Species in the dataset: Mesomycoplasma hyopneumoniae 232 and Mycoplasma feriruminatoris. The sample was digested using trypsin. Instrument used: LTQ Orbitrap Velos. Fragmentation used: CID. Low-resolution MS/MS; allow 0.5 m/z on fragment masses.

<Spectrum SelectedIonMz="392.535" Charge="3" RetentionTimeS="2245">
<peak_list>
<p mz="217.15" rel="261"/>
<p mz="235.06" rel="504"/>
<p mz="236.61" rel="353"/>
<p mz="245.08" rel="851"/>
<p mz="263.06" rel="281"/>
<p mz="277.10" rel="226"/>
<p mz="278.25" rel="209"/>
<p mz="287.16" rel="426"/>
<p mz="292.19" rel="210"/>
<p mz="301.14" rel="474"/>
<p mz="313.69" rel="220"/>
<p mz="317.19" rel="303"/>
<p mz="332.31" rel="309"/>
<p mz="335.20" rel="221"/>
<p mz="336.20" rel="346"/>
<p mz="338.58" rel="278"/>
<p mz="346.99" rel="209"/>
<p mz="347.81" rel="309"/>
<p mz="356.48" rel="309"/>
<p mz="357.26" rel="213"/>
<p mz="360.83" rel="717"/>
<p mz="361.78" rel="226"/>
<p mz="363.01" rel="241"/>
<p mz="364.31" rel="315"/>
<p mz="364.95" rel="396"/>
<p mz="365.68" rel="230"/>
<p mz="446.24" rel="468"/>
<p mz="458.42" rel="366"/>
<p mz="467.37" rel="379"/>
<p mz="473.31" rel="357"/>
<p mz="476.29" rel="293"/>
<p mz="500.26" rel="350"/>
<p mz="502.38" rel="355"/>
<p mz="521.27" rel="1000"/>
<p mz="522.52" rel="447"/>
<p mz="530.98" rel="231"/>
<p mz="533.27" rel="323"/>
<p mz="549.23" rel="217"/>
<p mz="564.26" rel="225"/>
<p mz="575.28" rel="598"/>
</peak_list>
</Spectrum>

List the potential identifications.
DDRITEEGLK 0.99

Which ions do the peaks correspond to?
* 317.19 = y3
* 446.24 = y4
* 575.28 = y5
* 338.58 = y6++
* 473.31 = y8++
* 530.98 = y9++
* 500.26 = b4
* 301.14 = b5++
* 365.68 = b6++
* 292.19 = b5-H2O++

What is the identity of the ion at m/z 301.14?
Ion b5++ is the peak at m/z 301.14: the first 5 residues (DDRIT), charge 2+.

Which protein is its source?
DNA-directed RNA polymerase subunit beta (rpoB, Q5ZZS1, Mesomycoplasma hyopneumoniae), residues 255 to 264.

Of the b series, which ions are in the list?
b4, b5 and b6.

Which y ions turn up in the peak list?
y3, y4, y5, y6, y8 and y9.